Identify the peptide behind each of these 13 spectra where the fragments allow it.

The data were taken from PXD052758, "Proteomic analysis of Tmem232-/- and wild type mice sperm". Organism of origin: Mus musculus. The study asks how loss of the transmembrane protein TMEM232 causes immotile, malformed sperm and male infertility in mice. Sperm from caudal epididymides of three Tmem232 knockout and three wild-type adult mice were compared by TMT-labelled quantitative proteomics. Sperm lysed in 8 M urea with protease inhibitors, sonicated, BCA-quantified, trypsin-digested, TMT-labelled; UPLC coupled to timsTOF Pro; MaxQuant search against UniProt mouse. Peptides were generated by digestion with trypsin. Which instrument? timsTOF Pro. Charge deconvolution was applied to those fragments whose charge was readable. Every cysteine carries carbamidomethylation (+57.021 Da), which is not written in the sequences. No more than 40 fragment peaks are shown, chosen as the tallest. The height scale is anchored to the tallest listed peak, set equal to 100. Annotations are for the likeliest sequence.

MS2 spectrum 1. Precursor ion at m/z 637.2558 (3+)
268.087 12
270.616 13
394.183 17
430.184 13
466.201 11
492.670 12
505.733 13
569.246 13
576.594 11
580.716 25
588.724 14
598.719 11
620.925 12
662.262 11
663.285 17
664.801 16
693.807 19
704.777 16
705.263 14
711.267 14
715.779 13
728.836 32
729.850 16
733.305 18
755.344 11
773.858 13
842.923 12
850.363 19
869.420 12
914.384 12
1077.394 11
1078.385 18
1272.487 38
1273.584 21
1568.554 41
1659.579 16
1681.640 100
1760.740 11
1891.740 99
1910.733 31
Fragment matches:
- y4, 569.246
- y8, 1077.394
- y11^2, 704.777
- y12, 1568.554
- y13, 1681.640
- y9-18^2, 598.719
- b10-18^2, 580.716
- b11-18^2, 662.262
First choice: EVLCHGHDDDYSFCR (0.90)

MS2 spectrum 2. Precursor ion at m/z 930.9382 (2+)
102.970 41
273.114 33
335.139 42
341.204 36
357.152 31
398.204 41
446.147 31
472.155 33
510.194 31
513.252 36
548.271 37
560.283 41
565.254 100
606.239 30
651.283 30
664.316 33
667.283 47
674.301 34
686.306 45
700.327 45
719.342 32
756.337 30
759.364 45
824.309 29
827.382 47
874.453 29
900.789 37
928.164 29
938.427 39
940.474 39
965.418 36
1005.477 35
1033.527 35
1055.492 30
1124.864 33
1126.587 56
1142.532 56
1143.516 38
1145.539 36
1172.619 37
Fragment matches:
- y4, 565.254
- y5, 664.316
- y6, 827.382
- y7, 940.474
- y8, 1055.492
- y9, 1142.532
- b8, 719.342
- y14-18^2, 756.337
First choice: AFISGGGESDIYVVMCR (0.90)

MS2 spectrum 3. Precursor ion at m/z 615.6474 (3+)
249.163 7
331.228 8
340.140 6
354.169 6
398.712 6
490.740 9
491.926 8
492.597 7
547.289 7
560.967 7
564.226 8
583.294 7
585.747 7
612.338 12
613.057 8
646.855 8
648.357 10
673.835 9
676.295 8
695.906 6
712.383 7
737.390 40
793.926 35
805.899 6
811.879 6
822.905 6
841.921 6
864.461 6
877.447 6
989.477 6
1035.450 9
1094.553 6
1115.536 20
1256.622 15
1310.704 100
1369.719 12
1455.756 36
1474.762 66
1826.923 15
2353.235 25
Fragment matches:
- y3, 331.228
- y10^2, 612.338
- y11, 1310.704
- y12^2, 737.390
- y12^3, 491.926
- y13^2, 793.926
- y9-17^2, 547.289
- y11-18^2, 646.855
- y12-18, 1455.756
- b3-18, 354.169
- b13-17^2, 805.899
First choice: EELYSLRDEIEHLAK (0.90)

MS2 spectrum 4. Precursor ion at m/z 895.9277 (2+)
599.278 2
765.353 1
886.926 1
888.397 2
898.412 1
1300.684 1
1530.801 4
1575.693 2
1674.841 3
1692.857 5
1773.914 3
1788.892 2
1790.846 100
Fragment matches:
- y7, 765.353
- b5, 599.278
- p-18^2, 886.926
- p, 1790.846
First choice: (ac)-ADRVDWLQSQSGVCK (0.60)

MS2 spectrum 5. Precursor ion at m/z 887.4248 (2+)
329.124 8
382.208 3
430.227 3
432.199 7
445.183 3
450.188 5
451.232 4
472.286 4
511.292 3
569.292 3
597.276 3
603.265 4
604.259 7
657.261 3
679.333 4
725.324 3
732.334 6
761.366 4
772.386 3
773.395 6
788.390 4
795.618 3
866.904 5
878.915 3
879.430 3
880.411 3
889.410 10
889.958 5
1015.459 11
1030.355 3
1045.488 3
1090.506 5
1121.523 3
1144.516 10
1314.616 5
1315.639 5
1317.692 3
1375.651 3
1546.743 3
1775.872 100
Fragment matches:
- y3, 432.199
- y5, 603.265
- y9, 1015.459
- y10, 1144.516
- y12, 1314.616
- b3-18, 329.124
- p-17^2, 878.915
First choice: VSCLGLEGNLQGNPCR (0.90)

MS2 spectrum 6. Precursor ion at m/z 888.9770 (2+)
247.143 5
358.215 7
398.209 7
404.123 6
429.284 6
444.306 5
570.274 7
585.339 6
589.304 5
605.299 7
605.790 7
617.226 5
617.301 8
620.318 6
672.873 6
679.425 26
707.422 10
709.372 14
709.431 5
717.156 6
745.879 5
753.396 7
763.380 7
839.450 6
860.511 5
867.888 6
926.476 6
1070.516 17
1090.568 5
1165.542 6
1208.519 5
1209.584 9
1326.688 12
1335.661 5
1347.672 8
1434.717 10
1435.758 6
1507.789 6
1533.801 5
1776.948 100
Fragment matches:
- y5, 617.301
- y9, 1070.516
- y14^2, 839.450
- b6, 707.422
- b12, 1434.717
- b13, 1533.801
- a6, 679.425
- p, 1776.948
First choice: VPLFLHPLNECNVPK (0.90)

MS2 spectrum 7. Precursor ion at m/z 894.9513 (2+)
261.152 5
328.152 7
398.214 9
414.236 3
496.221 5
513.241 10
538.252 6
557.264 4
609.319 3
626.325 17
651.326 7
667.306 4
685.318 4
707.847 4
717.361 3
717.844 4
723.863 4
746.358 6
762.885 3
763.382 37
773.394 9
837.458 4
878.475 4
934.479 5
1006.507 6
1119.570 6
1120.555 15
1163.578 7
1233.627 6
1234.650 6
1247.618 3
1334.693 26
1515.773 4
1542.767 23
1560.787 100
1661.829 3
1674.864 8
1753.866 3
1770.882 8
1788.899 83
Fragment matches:
- y2, 261.152
- y3, 398.214
- y4, 513.241
- y5, 626.325
- y6, 763.382
- y9, 1120.555
- y10, 1233.627
- y11, 1334.693
- y13, 1560.787
- b10, 1163.578
- y4-17, 496.221
- y6-17, 746.358
- y13-18, 1542.767
- b5-18, 538.252
- b6-18, 651.326
- internal-PET, 328.152
First choice: DLPETLDELHLDHNK (0.90)

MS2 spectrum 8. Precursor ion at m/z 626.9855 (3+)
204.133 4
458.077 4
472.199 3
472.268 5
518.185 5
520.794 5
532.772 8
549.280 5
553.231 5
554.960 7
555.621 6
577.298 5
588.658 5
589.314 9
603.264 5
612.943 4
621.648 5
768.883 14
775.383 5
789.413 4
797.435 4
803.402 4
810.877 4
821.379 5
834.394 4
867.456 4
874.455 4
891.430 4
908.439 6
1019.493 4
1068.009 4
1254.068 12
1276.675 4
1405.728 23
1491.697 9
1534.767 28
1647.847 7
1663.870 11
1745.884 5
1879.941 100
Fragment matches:
- y2, 204.133
- y8, 908.439
- y9^2, 532.772
- y10^2, 589.314
- y11, 1276.675
- y12, 1405.728
- y13, 1534.767
- y14^3, 554.960
- b5, 603.264
- b12, 1491.697
- y7-18, 775.383
- y15-18, 1745.884
First choice: DTKEEVLRDFEELAGK (0.99)

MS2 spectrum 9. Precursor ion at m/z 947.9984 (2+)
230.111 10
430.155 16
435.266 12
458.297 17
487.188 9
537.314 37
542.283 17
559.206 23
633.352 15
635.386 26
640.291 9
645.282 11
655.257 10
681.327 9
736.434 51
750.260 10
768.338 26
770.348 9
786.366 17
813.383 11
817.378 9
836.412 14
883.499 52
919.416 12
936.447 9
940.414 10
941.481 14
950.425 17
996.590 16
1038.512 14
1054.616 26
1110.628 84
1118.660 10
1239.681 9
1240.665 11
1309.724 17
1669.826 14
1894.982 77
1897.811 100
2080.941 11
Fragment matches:
- y3, 435.266
- y5, 635.386
- y6, 736.434
- y7, 883.499
- y8, 996.590
- y10, 1110.628
- y11, 1239.681
- b5, 542.283
- b7-17, 768.338
- p, 1894.982
- internal-AEDN, 430.155
First choice: LIAEDNEGGLFTVTLFR (0.99)

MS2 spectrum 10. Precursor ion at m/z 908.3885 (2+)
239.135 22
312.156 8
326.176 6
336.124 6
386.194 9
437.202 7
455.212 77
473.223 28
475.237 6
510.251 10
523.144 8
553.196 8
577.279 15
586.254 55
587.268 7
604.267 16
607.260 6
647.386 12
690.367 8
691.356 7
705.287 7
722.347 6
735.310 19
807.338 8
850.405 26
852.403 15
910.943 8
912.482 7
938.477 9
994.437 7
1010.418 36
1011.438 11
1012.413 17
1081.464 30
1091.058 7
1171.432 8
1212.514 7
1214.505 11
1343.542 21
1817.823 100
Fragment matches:
- y5, 577.279
- y6, 690.367
- y7, 850.405
- y8, 1010.418
- y9, 1081.464
- y10, 1212.514
- y11, 1343.542
- b3, 386.194
- b4, 473.223
- b5, 604.267
- b6, 735.310
- b2-18, 239.135
- b4-18, 455.212
- b5-18, 586.254
- internal-MACC, 523.144
First choice: (ac)-TLESMMACCLSDEVK (0.99)

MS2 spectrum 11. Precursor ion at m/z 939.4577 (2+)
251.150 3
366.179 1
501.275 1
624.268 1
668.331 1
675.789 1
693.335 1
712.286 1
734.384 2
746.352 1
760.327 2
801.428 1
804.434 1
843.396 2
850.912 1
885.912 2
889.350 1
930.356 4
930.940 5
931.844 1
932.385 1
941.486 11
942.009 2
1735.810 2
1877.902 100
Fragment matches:
- b2, 251.150
- b9, 941.486
- p-17^2, 930.940
- p, 1877.902
First choice: HLATGNYLAAEENPSYK (0.60)

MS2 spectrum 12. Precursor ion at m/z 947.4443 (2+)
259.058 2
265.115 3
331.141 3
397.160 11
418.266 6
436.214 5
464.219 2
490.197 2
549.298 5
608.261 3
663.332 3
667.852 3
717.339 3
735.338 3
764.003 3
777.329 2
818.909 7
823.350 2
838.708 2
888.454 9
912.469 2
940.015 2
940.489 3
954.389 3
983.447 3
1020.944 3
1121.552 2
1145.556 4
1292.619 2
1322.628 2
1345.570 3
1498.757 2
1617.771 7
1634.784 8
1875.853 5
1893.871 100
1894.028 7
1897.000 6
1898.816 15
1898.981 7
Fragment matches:
- y4, 418.266
- y5, 549.298
- y8, 940.489
- y14, 1634.784
- b3, 397.160
- b5, 608.261
- b7, 823.350
- b8, 954.389
- b11, 1345.570
- y14-17, 1617.771
- p, 1893.871
First choice: VCHPNTNMPFFMISAK (0.90)

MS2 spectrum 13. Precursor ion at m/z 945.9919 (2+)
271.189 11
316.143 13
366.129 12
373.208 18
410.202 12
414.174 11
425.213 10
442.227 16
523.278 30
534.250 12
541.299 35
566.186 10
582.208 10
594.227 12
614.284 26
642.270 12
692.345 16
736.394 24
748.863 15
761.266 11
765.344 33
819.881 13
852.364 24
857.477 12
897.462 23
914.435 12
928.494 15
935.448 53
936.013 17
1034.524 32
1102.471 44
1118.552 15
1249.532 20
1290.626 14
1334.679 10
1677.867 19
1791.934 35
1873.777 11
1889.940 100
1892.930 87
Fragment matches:
- y6, 765.344
- y8, 935.448
- y9, 1034.524
- b4, 373.208
- b9, 857.477
- b5-18, 442.227
- b6-18, 541.299
First choice: LTASSVGQIVGLCSEEIK (0.60)